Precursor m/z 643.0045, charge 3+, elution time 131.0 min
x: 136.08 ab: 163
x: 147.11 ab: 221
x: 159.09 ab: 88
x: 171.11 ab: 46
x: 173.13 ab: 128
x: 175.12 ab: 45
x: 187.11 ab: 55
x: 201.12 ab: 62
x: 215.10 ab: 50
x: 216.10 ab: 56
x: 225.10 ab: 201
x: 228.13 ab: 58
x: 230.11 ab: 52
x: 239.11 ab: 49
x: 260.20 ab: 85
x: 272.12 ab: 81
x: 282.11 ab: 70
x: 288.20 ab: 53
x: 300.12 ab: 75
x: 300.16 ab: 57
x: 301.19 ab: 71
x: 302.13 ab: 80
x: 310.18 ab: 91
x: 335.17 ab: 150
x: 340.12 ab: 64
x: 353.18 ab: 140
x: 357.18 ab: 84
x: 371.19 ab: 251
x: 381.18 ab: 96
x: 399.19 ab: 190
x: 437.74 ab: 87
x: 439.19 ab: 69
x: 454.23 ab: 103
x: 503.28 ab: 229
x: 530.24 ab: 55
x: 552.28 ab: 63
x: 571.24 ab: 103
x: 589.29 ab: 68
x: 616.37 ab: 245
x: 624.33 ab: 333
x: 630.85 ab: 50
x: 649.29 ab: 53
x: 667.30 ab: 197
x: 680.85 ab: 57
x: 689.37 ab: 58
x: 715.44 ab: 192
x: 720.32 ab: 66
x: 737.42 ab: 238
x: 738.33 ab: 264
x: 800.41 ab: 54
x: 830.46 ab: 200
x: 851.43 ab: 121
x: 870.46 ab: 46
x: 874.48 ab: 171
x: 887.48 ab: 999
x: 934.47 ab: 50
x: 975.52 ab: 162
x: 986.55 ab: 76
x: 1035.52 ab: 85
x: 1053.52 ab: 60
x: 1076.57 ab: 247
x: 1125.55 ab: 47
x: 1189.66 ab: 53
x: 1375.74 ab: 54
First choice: HSDVLDAITTHLGIGSYK (very high)
Chemical formula: C85H135N23O28; Mass error: +3.6 ppm; Backbone bonds with an ion: 14 of 17; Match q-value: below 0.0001; Neutral mass: 1925.992 Da
Ion assignments: 147.11 is y1 +K, 310.18 is y2 +Y, 454.23 is y4 +GS, 624.33 is y6 +GI, 737.42 is y7 +L, 874.48 is y8 +H, 437.74 is y8++, 975.52 is y9 +T, 1076.57 is y10 +T, 1189.66 is y11 +I, 630.85 is y12++ +A, 225.10 is b2 +HS, 340.12 is b3 +D, 552.28 is b5 +VL, 667.30 is b6 +D, 851.43 is b8 +AI, 1053.52 is b10 +TT, 680.85 is b13++ +HLG, 649.29 is b6-H2O, 934.47 is b9-H2O, 1035.52 is b10-H2O, 800.41 is b16-H2O++, 171.11 is LG internal, 187.11 is DV-CO internal, 215.10 is DV internal, 228.13 is GIG internal, 239.11 is TH internal, 300.16 is LDA internal, 302.13 is SDV internal, 136.08 is immonium Y

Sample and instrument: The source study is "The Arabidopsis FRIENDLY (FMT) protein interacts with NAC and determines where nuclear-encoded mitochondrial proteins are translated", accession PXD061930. Sample from Arabidopsis thaliana. Conditions of this sample: material: seedlings; time: 8 days growth, 6 h biotin labelling; medium: liquid medium; extract: streptavidin-purified biotinylated proteins, on-bead trypsin digest. Peptides were produced with trypsin as the protease. Acquired on Q Exactive Plus.